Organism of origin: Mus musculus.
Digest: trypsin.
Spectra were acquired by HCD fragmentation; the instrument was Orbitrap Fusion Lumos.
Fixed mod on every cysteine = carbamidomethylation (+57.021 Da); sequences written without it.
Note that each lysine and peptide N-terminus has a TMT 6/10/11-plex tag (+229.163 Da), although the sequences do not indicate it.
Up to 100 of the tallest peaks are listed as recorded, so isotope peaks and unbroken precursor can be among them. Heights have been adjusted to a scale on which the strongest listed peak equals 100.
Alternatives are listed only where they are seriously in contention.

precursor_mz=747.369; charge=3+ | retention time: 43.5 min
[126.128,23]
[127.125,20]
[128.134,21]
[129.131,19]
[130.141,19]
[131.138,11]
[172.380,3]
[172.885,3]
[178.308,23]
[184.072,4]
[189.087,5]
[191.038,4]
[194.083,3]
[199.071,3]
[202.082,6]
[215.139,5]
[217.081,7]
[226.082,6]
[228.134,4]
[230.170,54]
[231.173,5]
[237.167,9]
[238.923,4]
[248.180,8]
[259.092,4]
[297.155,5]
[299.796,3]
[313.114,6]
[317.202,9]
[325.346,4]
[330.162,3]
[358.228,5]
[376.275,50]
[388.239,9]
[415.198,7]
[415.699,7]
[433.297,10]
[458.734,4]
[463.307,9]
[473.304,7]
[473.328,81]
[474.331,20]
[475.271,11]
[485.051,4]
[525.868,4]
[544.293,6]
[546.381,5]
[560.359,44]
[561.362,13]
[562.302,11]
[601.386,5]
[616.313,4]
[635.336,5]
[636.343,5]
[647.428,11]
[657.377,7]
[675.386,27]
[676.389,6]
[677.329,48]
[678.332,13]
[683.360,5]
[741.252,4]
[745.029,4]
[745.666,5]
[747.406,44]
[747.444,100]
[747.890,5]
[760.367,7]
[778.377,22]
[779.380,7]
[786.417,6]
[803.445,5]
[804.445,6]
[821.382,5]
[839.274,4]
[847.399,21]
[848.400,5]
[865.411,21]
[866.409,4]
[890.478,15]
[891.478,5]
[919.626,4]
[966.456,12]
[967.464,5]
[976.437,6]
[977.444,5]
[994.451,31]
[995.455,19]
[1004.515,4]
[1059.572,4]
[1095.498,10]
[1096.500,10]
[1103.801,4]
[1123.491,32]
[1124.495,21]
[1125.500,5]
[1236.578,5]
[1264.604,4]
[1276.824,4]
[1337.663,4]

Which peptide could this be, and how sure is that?
SASSDTSEELNSQDSPK, 0.99

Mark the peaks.
126.128 reporter ion, 127.125 reporter ion, 128.134 reporter ion, 129.131 reporter ion, 130.141 reporter ion, 131.138 reporter ion, 184.072 NS-H2O internal, 189.087 TS internal, 199.071 DT-H2O internal, 202.082 NS internal, 217.081 DT internal, 228.134 LN internal, 230.170 tag ion, 231.173 tag ion isotope, 237.167 y2^2+, 259.092 EE internal, 317.202 b1, 376.275 y1, 388.239 b2, 473.328 y2, 474.331 y2 isotope, 475.271 b3, 544.293 b4-H2O, 560.359 y3, 561.362 y3 isotope, 562.302 b4, 657.377 y4-H2O, 675.386 y4, 676.389 y4 isotope, 677.329 b5, 678.332 b5 isotope, 760.367 b6-H2O, 778.377 b6, 779.380 b6 isotope, 786.417 y5-NH3, 803.445 y5, 847.399 b7-H2O, 848.400 b7-H2O isotope, 865.411 b7, 866.409 b7 isotope, 890.478 y6, 891.478 y6 isotope, 966.456 a8, 967.464 a8 isotope, 976.437 b8-H2O, 977.444 b8-H2O isotope, 994.451 b8, 995.455 b8 isotope, 1004.515 y7, 1095.498 a9, 1096.500 a9 isotope, 1123.491 b9, 1124.495 b9 isotope, 1125.500 b9 2nd isotope, 1236.578 b10

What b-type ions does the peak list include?
b1, b2, b3, b4, b5, b6, b7, b8, b9 and b10.